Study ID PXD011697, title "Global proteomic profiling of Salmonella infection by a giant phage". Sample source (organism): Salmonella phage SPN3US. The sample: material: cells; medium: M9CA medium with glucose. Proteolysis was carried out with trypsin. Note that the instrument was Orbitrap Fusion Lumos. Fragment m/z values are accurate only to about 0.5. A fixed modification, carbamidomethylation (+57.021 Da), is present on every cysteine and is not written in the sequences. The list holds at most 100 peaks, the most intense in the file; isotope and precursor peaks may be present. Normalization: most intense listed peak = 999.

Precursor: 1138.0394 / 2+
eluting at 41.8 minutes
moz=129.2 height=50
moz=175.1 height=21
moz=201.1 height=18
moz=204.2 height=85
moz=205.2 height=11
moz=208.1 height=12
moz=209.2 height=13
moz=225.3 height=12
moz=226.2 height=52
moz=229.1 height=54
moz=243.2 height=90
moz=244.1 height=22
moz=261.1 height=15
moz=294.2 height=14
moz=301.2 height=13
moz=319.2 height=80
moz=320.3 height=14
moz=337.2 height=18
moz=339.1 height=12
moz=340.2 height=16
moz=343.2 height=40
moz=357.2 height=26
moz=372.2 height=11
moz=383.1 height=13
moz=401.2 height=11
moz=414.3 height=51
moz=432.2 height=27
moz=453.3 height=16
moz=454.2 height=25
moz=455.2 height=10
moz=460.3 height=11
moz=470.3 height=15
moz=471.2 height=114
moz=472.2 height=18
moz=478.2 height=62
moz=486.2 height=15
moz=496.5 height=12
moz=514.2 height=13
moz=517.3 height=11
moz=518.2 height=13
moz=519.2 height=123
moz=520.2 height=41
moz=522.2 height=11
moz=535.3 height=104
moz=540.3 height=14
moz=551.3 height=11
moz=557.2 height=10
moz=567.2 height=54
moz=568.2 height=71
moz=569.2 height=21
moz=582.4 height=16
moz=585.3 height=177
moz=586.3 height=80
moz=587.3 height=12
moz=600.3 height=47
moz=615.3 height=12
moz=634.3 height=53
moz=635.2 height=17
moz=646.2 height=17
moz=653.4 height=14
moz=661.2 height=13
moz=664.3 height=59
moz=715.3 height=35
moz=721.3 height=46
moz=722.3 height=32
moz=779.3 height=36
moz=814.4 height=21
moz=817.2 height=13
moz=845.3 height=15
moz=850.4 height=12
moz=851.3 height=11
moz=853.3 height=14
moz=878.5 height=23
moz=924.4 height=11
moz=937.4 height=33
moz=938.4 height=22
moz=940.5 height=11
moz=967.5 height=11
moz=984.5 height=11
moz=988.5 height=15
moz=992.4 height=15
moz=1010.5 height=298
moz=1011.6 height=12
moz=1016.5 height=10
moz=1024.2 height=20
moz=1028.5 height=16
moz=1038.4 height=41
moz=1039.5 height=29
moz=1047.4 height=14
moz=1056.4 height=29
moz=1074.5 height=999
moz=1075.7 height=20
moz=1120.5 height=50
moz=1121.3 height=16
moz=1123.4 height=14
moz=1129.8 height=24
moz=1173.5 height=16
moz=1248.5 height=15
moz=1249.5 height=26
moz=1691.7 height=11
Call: VENKNPGNSSPITSESN[Deamidated]SIDGK
Confidence in the match: high, 95%
PTMs: deamidation on N17; Precursor error: +1.4 ppm; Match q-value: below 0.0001; Residues whose order the peaks leave open: V1-E2, P6-I12, S14-E15, G21-K22
Interpreted peaks: y2 204.2; y3 319.2; y4 432.2; y5 519.2; y6 634.3; y7 721.3; y9 937.4; y10 1038.4; y20(2+) 1024.2; b2 229.1; b3 343.2; b4 471.2; b5 585.3; y1-H2O 129.2; y4-H2O 414.3; b4-NH3 454.2; b5-H2O 567.2; b5-NH3 568.2; b6-H2O 664.3; b10-NH3 1010.5; b4-NH3+i 455.2; b4+i 472.2; y5+i 520.2; b5-NH3+i 569.2; b5+i 586.3; y6+i 635.2; y9+i 938.4; b10-NH3+i 1011.6; y10+i 1039.5